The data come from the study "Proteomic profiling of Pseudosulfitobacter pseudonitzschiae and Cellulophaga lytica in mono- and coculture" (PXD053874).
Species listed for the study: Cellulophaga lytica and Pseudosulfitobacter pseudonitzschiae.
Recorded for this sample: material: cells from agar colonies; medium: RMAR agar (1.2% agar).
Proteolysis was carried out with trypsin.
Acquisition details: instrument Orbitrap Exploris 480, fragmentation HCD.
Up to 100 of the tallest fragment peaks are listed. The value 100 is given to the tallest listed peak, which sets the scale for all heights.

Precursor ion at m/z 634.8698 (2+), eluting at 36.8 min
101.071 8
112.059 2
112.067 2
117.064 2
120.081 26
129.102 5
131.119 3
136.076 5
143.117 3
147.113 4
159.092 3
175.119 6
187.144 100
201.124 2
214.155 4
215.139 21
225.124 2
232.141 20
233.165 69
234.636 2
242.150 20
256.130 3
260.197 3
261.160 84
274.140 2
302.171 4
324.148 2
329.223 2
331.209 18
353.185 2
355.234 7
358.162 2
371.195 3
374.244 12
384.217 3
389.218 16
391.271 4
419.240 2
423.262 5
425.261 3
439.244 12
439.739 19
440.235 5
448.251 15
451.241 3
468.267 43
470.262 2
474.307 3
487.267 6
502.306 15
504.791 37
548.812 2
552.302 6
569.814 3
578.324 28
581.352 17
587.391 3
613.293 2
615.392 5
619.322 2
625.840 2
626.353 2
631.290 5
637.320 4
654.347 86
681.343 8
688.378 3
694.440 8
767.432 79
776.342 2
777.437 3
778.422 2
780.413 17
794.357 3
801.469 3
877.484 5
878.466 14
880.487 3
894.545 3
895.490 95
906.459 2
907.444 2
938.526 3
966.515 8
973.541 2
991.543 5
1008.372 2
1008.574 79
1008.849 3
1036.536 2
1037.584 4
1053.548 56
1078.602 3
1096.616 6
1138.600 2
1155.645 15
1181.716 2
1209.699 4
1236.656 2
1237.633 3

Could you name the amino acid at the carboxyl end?
Arginine (R)

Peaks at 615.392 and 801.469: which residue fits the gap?
The observed gap, 186.077, agrees with the residue mass of tryptophan (W), 186.079.

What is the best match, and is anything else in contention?
IFIQLWHVGR (confidence 99%)

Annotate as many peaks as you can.
175.119 y1 | 232.141 y2 | 331.209 y3 | 468.267 y4 | 654.347 y5 | 767.432 y6 | 384.217 y6^2 | 895.490 y7 | 448.251 y7^2 | 1008.574 y8 | 504.791 y8^2 | 1155.645 y9 | 578.324 y9^2 | 261.160 b2 | 374.244 b3 | 502.306 b4 | 615.392 b5 | 801.469 b6 | 938.526 b7 | 451.241 y4-NH3 | 637.320 y5-NH3 | 878.466 y7-NH3 | 439.739 y7-NH3^2 | 991.543 y8-NH3 | 569.814 y9-NH3^2 | 233.165 a2 | 474.307 a4 | 587.391 a5 | 626.353 precursor-NH3^2 | 214.155 int. IQ-CO | 242.150 int. IQ | 324.148 int. WH | 355.234 int. IQL | 389.218 int. FIQ | 101.071 imm(Q) | 120.081 imm(F) | 159.092 imm(W)

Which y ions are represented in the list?
y1, y2, y3, y4, y5, y6, y7, y8 and y9.